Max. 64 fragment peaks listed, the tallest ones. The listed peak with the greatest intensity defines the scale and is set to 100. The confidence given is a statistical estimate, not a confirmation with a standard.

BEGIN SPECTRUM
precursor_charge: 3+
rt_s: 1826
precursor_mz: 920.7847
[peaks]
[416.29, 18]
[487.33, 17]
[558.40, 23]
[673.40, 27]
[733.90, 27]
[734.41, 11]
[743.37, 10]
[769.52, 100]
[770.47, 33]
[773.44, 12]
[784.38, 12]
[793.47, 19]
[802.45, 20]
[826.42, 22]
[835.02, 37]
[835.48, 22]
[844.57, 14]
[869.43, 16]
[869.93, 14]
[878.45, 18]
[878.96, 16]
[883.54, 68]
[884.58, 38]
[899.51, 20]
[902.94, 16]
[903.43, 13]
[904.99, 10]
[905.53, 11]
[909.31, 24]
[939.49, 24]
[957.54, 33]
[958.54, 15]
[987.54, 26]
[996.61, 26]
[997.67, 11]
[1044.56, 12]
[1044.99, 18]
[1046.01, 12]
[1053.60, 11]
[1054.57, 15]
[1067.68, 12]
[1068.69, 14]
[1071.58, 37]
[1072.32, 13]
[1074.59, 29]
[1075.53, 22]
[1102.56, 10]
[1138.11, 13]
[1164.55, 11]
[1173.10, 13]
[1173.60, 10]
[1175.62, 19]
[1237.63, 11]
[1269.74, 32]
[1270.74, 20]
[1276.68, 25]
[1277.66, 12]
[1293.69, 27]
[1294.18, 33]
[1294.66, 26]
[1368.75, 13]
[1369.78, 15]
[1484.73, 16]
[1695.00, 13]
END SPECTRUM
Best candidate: AASILTNANNQAESVTTSANEDAAQLR
Conf.: highly likely, 90%
Theoretical neutral mass: 2759.3322 Da
Taxon: Bifidobacterium longum
Precursor neutral mass: 2759.332 Da
Order taken from the database: A1-V15, A19-N20, Q25-L26
Fragment matches:
ion	m/z
b17-H2O 2+	835.02
y10	1074.59
b15-H2O 2+	733.90
b26 2+	1293.69
y6	673.40
y9	987.54
y12	1276.68
y5	558.40
y10 13C	1075.53
y7	802.45
y8-NH3	899.51
b16 2+	793.47
y11	1175.62
y3	416.29
b18-H2O 2+	878.45
y4	487.33
b15	1484.73
b24 2+	1173.10
y12 13C	1277.66
b21 2+	1044.56
y7-H2O or b16-H2O 2+	784.38

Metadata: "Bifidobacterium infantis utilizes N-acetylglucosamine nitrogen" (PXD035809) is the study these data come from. The study covers Bifidobacterium longum subsp. infantis and Bifidobacterium longum subsp. infantis ATCC 15697 = JCM 1222 = DSM 20088. The study tests whether Bifidobacterium longum subsp. infantis can use the nitrogen in N-acetylglucosamine (NAG), an amino sugar residue of human milk oligosaccharides, as a nitrogen source. The type strain was grown in modified MRS with complex nitrogen, L-cysteine only, or L-cysteine plus NAG, in triplicate. Some cultures carried 15N-labeled NAG or 15N-labeled L-cysteine so that incorporation into the proteome could be tracked and compared. Sample details: strain: ATCC 15697 (UMA 272); material: cells; medium: modified MRS with L-cysteine 0.03% only; time: mid-exponential phase. Proteolysis was carried out with trypsin. Measurements were performed with Orbitrap Fusion as the instrument. Expect fragment mass errors of up to 0.5 m/z.